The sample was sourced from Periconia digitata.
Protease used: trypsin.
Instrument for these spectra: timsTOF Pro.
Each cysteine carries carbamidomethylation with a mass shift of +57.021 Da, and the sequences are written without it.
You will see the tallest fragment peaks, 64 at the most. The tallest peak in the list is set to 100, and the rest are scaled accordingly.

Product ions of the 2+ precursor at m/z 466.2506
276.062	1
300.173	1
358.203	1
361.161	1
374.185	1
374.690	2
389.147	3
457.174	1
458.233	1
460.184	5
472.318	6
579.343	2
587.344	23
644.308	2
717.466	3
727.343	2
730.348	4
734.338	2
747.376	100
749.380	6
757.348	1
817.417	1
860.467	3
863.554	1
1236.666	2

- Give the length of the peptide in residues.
  A total of 8 residues.

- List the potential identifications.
  AICDLALR
Chance of being right: 99%
Other contenders: -

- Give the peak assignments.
  747.376: y6
587.344: y5
472.318: y4
460.184: b4
730.348: y6-NH3
389.147: ICD internal
860.467: y7
644.308: b6
374.185: y6++
276.062: CD internal